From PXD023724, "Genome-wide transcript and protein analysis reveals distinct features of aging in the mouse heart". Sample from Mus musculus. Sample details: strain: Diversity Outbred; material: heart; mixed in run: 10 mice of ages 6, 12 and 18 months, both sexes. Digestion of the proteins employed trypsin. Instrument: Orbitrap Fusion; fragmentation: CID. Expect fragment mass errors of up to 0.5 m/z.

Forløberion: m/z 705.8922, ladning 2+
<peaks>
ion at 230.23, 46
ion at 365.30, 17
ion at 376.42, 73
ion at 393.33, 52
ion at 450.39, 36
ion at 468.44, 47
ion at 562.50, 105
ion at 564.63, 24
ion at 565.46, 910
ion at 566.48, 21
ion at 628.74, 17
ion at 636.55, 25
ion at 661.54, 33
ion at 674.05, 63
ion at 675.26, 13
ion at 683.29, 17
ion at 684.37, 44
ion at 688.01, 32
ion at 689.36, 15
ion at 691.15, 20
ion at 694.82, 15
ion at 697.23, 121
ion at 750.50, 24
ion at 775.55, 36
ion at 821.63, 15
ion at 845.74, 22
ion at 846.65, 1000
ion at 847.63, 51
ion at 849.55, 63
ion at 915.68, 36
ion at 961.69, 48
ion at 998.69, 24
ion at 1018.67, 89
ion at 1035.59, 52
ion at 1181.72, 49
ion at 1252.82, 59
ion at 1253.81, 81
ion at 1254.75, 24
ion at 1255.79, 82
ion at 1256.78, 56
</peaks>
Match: [TMT6plex]-YGN[Deamidated]ANVWK[TMT6plex] (prob. 0.95)
PTMs: a TMT 6/10/11-plex tag on the N-terminus, deamidation on N3 and a TMT 6/10/11-plex tag on K8 | Chemical formula: C60[13C]8H101N13[15N]2O17 | Calculated mass: 1409.7709 Da | Matched intensity: 77% | Cleavages seen: 7 of 7 | Neutral mass: 1409.770 Da | Residues the ladder does not order: none
Fragment assignments: y5 (846.65) | b3 (565.46) | prec-H2O++ (697.23) | y2 (562.50) | y7 (1018.67) | y1 (376.42) | b6 (849.55) | b1 (393.33) | b7 (1035.59) | y5 M+1 (847.63) | y6 (961.69) | y4 (775.55) | b2 (450.39) | y3 (661.54) | b4 (636.55) | b5 (750.50) | b3 M+1 (566.48) | a1 (365.30)